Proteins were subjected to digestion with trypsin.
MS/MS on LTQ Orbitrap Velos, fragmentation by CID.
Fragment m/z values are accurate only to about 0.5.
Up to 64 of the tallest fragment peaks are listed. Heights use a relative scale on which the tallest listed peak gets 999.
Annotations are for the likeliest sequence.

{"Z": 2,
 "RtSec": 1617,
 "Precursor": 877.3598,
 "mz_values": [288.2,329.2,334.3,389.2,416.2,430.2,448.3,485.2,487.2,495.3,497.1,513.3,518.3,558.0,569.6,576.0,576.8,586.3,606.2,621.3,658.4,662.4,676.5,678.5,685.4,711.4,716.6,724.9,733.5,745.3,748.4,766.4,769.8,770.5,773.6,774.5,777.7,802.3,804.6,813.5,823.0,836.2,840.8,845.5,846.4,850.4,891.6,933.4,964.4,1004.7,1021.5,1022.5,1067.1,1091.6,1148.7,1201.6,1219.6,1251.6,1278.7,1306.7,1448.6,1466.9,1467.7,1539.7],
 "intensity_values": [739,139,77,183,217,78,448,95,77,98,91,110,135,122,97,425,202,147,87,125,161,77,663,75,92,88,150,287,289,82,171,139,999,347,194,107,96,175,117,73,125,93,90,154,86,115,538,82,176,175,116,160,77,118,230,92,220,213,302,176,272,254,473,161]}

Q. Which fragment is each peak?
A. y3 (288.2); y4-H2O (430.2); y4 (448.3); y5-NH3 (518.3); b5-H2O (586.3); y6 (606.2); b6 (733.5); y7-H2O (748.4); y7 (766.4); y14 2+ (769.8); b8 (891.6); y9 (964.4); y10 (1021.5); b10 (1148.7); b11-H2O (1201.6); b11 (1219.6); y12 (1278.7); b12 (1306.7); b13 (1466.9)

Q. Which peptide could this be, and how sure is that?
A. NTPYKEGTPC(+57.02)ASC(+57.02)PGD
Posterior probability: 0.99
Also possible: -

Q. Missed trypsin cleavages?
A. Number missed: 1, directly after K5.

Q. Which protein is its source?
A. Cysteine-rich secretory protein 2 (CRISP2, F1RPZ6), residues 181 to 196 (shared; other genes: 3).